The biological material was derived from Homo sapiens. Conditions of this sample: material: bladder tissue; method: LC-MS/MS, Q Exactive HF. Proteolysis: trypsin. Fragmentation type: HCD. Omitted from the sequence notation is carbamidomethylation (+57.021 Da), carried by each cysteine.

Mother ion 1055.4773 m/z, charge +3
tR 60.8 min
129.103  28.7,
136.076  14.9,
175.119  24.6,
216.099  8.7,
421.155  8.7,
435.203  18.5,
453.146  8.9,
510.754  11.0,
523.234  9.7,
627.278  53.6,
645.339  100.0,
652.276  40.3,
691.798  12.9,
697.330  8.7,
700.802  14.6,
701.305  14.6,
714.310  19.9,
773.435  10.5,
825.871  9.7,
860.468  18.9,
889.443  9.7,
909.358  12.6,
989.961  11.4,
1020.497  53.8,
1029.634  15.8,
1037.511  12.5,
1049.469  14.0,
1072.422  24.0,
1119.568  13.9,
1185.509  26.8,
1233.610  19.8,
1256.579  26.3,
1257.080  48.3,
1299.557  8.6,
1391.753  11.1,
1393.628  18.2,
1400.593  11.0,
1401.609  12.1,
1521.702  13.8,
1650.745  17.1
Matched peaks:
mz,ion
645.34,y5
1020.50,y8
1257.08,y20^2 isotope
652.28,b5
1185.51,b9
1256.58,y20^2
175.12,y1
1072.42,b8
1233.61,y10
860.47,y7
435.20,y3
1393.63,y11
1650.75,y13
136.08,immonium Y
701.31,b11^2 isotope
700.80,b11^2
1049.47,parent-17^3
1119.57,y9
1521.70,y12
691.80,b11-18^2
909.36,b7
989.96,y16^2
510.75,y8^2
1400.59,b11
773.44,y6
523.23,b4
825.87,y13^2
453.15,internal YCE
216.10,internal NT
421.16,internal PCY
697.33,y11^2
1299.56,b10
Candidate sequences:
1. KAYCEPCYINTLEQCNVCSKPIMER as its M+1 isotope - fairly high, 90%
Modified residues: only the fixed ones; Elemental formula: C132H211N37O43S5; Backbone bonds with an ion: 18 of 24; Source protein: Lipoma-preferred partner (LPP, Q93052); Residues: 462-486; Order taken from the database: K1-C4, P6-C7, P21-I22, M23-E24